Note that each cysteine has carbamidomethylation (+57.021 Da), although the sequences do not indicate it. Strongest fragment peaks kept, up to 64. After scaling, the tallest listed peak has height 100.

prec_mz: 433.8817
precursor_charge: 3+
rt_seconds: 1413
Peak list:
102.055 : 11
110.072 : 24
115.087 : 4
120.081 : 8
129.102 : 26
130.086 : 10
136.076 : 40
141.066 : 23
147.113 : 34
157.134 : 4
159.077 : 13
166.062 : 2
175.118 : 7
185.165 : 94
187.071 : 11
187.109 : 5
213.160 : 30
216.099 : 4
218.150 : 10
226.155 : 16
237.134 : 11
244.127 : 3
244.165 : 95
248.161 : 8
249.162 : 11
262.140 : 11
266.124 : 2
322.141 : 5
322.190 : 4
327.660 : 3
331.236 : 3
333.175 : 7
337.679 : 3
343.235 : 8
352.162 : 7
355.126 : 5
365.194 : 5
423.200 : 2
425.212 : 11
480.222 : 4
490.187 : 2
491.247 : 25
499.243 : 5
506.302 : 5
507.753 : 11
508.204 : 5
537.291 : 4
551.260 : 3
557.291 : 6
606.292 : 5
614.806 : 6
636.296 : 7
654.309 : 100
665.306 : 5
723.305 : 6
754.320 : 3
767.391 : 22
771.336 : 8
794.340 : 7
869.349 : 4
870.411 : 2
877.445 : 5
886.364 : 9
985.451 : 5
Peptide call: ADVHQNEYVPK
Chance of being right: 99%
Could also be: none found
Modifications: none; Molecular formula: C57H86N16O19; Calculated mass: 1298.6255 Da; Bond coverage: 10 of 10; Protein match: Aminopeptidase P family protein (EHO51_00695, A0A3G8M2Y8); Residues: 42-52; Observed mass: 1298.623 Da; Order taken from the database: none
Matched peaks: 244.165 y2 | 136.076 Y immonium | 147.113 y1 | 129.102 y1-H2O | 110.072 H immonium | 226.155 y2-H2O | 159.077 a2 | 102.055 E immonium | 187.071 b2 | 507.753 y8++ | 130.086 y1-NH3 | 343.235 y3 | 794.340 b7 | 352.162 internal DVH | 614.806 y10++ | 557.291 y9++ | 506.302 y4 | 606.292 y10-NH3++ | 877.445 y7 | 499.243 y8-NH3++ | 665.306 b6 | 365.194 internal VHQ | 480.222 internal DVHQ | 551.260 b5 | 423.200 b4
Probably co-isolated: VLYGTADK (2+), giving 213.160 b2 | 262.140 y2 | 333.175 y3 | 491.247 y5 | 654.309 y6 | 767.391 y7

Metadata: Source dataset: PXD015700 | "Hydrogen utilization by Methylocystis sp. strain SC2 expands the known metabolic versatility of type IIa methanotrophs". Organism of origin: Methylocystis hydrogenophila. Sample details: strain: SC2; material: cells. Enzyme used for proteolysis: trypsin. The instrument was Q Exactive.